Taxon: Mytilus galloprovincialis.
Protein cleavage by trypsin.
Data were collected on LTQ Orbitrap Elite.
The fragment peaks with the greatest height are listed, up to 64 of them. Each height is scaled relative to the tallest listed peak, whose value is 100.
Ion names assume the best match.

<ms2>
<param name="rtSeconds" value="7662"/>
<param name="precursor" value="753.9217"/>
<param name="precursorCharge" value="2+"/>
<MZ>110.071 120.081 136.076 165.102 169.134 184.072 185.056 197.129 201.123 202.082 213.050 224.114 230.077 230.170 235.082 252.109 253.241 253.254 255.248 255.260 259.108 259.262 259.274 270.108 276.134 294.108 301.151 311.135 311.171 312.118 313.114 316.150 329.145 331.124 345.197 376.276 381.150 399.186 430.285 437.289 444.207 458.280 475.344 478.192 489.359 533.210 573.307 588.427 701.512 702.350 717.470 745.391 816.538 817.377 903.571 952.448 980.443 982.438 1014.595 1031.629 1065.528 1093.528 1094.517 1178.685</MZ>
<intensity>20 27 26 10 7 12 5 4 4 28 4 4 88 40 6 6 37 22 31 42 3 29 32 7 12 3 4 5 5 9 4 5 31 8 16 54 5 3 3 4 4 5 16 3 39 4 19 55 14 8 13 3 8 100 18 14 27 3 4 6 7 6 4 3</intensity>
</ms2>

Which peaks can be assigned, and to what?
[(120.081, "imm. F"), (202.082, "a2"), (213.050, "b2-17"), (230.077, "b2"), (230.170, "intact tag"), (301.151, "a3"), (311.135, "b3-18"), (312.118, "b3-17"), (313.114, "int. QSD-18"), (316.150, "int. SDI"), (329.145, "b3"), (331.124, "int. QSD"), (376.276, "y1"), (444.207, "int. QSDI"), (478.192, "int. FQSD"), (489.359, "y2"), (588.427, "y3"), (701.512, "y4"), (816.538, "y5"), (903.571, "y6"), (1014.595, "y7-17"), (1031.629, "y7")]

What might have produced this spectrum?
NDVFQSDIVLK[TMT6plex], probability 0.99

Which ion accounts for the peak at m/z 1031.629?
m/z 1031.629 is y7: the last 7 residues (QSDIVLK), charge 1+.

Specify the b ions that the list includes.
b2 and b3.

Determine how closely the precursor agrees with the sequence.
m/z calculated: 753.9219. Resulting error: -0.3 ppm.

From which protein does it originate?
NAD(P) transhydrogenase, mitochondrial (MGAL_10B079845, A0A8B6HSX3), residues 112 to 122.